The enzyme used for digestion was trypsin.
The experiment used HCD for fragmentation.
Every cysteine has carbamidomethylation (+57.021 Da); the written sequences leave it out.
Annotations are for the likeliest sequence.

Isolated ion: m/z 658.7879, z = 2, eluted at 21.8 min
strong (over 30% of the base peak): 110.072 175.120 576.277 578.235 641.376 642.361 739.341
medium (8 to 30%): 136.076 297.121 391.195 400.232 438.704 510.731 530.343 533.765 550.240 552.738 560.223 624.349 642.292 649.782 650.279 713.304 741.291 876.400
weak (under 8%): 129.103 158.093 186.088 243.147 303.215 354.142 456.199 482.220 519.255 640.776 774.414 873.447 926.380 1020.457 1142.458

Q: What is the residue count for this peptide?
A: Its length is 12 residues.

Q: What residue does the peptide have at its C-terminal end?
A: Arginine (R)

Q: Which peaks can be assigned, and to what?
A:
175.120  y1
391.195  y3
519.255  y4
576.277  y5
739.341  y6
876.400  y7
438.704  y7(2+)
482.220  y8(2+)
1020.457  y9
510.731  y9(2+)
297.121  b3
354.142  b4
578.235  b6
926.380  b9
1142.458  b11
158.093  y1-NH3
560.223  b6-H2O
550.240  a6
649.782  precursor-H2O(2+)
650.279  precursor-NH3(2+)
186.088  internal GQ
110.072  imm. H
136.076  imm. Y

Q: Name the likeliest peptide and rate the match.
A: (pyro)-QGQGSHYGQTDR
Assignment confidence: very strong
Other possibilities: n/a

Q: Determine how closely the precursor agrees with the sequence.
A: The computed m/z is 658.7843; the error is therefore +5.4 ppm.

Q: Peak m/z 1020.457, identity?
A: The ion y9 accounts for m/z 1020.457: the last 9 residues (GSHYGQTDR), charge 1+.